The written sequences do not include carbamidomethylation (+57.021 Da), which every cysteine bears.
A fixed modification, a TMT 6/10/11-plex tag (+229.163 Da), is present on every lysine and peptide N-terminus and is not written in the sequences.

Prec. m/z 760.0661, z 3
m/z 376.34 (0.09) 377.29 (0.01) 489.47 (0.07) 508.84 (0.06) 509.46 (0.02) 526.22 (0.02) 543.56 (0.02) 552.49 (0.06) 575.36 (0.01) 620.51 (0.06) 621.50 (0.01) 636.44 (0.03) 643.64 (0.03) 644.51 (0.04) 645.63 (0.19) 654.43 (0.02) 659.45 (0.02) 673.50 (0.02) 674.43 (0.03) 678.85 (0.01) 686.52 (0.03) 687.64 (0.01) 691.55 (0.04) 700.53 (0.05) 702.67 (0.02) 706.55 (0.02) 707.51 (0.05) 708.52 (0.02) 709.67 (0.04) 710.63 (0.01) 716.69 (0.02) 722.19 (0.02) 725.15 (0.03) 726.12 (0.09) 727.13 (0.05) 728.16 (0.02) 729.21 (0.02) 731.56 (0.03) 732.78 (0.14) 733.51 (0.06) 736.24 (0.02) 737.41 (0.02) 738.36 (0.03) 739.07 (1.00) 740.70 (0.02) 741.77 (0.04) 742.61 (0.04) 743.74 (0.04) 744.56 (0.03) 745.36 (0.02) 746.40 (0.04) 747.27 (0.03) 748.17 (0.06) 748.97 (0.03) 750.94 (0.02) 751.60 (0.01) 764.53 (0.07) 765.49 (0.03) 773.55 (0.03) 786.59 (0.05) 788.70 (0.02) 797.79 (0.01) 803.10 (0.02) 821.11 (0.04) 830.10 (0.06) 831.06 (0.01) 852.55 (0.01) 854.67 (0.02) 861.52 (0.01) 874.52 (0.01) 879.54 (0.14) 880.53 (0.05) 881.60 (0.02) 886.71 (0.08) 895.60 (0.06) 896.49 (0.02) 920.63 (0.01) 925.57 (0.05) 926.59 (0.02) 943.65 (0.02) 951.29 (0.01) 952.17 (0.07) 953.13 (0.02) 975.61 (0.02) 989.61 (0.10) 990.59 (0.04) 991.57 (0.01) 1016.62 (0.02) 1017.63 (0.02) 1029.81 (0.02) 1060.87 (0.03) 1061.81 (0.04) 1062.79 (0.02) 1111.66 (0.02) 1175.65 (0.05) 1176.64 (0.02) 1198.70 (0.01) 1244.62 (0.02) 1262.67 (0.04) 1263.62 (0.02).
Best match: VM(ox)VVVTDGESHDGSMLK (high, 99%)
Mods: oxidation on M2 | Mass error: +0.6 ppm | Matched intensity: 34% | Backbone bonds with an ion: 12 of 16 | From protein: Integrin alpha-2 (ITGA2, P17301) | Location: 277-293 | Organism: Homo sapiens | Neutral mass: 2277.176 Da
Explained peaks: {"376.34": "y1+", "377.29": "y1+ isotope", "489.47": "y2+", "552.49": "y8++", "620.51": "y3+", "621.50": "y3+ isotope", "645.63": "y10++", "674.43": "b4+", "700.53": "b11++", "707.51": "y4+", "708.52": "y4+ isotope", "764.53": "y5+", "765.49": "y5+ isotope", "773.55": "b5+", "786.59": "b13++", "830.10": "b14++", "879.54": "y6+", "880.53": "y6+ isotope", "895.60": "b15++", "952.17": "b16++", "975.61": "y16++", "989.61": "b7+", "990.59": "b7+ isotope", "1016.62": "y7+", "1017.63": "y7+ isotope", "1175.65": "b9+", "1176.64": "b9+ isotope", "1262.67": "b10+", "1263.62": "b10+ isotope"}

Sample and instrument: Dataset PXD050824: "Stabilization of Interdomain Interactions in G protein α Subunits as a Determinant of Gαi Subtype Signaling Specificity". Species of origin: Homo sapiens. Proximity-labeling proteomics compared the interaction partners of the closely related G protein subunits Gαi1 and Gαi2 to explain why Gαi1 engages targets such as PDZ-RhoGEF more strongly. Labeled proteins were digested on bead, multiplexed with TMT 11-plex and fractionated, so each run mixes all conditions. The digesting enzyme was trypsin. Spectra from Orbitrap Fusion, fragmentation method CID. Expect fragment mass errors of up to 0.5 m/z.